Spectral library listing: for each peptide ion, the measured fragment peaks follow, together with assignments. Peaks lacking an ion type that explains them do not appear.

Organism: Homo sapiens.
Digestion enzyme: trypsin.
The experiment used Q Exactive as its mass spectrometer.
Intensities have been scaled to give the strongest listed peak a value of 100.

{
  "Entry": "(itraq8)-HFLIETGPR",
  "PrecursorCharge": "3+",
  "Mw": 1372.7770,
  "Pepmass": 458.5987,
  "peaks": [[102.055, 4, "imm E"], [110.072, 100, "imm H"], [112.087, 6, "imm R-17"], [127.087, 4, "int GP-28"], [155.082, 4, "int GP"], [158.092, 7, "y1-17"], [175.119, 16, "y1"], [221.638, 58, "b1(2+)"], [233.164, 11, "int FL-28"], [255.145, 22, "y2-17"], [261.160, 4, "int FL"], [272.172, 9, "y2"], [295.172, 20, "b2(2+)"], [312.167, 15, "y3-17"], [329.194, 6, "y3"], [351.714, 4, "b3(2+)"], [413.216, 7, "y4-17"], [414.273, 22, "a1"], [430.241, 28, "y4"], [442.268, 64, "b1"], [541.273, 5, "y5-18"], [559.284, 24, "y5"], [561.347, 4, "a2"], [589.336, 8, "b2"], [672.367, 35, "y6"], [785.452, 18, "y7"], [932.519, 7, "y8"]]
}
Confidence: confident, 99%

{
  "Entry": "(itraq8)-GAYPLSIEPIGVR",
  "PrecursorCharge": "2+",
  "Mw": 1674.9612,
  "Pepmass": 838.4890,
  "peaks": [[136.076, 23, "imm Y"], [158.092, 17, "y1-17"], [175.119, 52, "y1"], [331.209, 12, "y3"], [362.230, 84, "b1"], [405.273, 53, "a2"], [433.268, 100, "b2"], [541.346, 91, "y5"], [568.335, 41, "a3"], [596.331, 60, "b3"], [870.500, 14, "y8"], [1080.642, 78, "y10"], [1243.702, 23, "y11"]]
}
Confidence: confident, 99%

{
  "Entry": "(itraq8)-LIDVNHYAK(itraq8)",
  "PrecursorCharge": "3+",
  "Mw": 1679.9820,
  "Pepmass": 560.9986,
  "peaks": [[110.072, 100, "imm H"], [136.076, 32, "imm Y"], [224.113, 3, "int NH-28"], [252.108, 3, "int NH"], [273.135, 5, "int HY-28"], [301.129, 4, "int HY"], [305.209, 18, "tag ion"], [390.299, 7, "a1"], [418.293, 42, "b1"], [451.315, 29, "y1"], [498.791, 5, "b6(2+)"], [522.352, 24, "y2"], [531.379, 9, "b2"], [646.405, 32, "b3"], [685.417, 11, "y3"], [745.473, 8, "b4"], [859.516, 22, "b5"]]
}
Confidence: confident, 99%